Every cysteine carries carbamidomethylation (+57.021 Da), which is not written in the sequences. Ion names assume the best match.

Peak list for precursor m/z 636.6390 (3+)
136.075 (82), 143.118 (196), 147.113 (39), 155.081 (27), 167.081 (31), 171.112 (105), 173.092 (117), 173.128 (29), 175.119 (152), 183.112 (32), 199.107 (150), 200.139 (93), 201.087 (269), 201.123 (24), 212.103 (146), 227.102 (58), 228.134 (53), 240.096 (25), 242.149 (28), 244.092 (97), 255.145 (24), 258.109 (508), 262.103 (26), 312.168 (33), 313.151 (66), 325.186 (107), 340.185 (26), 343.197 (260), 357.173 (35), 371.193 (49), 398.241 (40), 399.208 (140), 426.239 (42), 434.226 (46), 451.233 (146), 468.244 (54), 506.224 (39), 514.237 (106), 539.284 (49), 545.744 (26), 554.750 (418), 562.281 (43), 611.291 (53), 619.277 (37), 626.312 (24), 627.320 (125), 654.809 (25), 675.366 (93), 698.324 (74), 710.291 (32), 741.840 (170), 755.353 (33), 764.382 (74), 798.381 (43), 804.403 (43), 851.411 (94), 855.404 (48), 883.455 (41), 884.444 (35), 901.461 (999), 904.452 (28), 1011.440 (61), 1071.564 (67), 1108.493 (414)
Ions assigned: a2 at 171.112; y1 at 175.119; b2 at 199.107; SSS-H2O internal at 244.092; SSS internal at 262.103; b3 at 313.151; PNL internal at 325.186; y3 at 399.208; y8(2+) at 506.224; y4 at 514.237; y9-H2O(2+) at 545.744; y9(2+) at 554.750; y10(2+) at 611.291; y5 at 627.320; y11(2+) at 654.809; y12(2+) at 698.324; PCSHLD internal at 710.291; y13(2+) at 741.840; b14(2+) at 755.353; y6 at 764.382; y14(2+) at 798.381; y7 at 851.411; y15(2+) at 855.404; y8 at 1011.440; y9 at 1108.493
Best match: TPNLSSSLPCSHLDSHR, probability 0.99
Elemental formula: C78H126N26O28S | Monoisotopic mass: 1906.8956 Da | Share of listed intensity explained: 40% | Backbone bonds with an ion: 14 of 16 | From protein: Drebrin (Dbn1, Q9QXS6) | Organism: Mus musculus | Order not fixed by the main ion series: T1-P2, S15-H16
Likely co-fragmented peptide: AEGIPELQASEK (2+, m/z 636.33): y1 at 147.113; b2 at 201.087; b3 at 258.109; b4 at 371.193; y4 at 434.226; b5 at 468.244; y5 at 562.281; y6 at 675.366; y8 at 901.461; y10 at 1071.564

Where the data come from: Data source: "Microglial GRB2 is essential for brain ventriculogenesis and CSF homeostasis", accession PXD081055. The specimen is from Mus musculus. The sample: material: whole brain; genotype: microglia-specific Grb2 knockout (Cx3cr1-Cre Grb2 fl/fl); health: hydrocephalus. The protein sample was treated with trypsin for digestion. Spectra were acquired by HCD fragmentation; the instrument was Q Exactive Plus.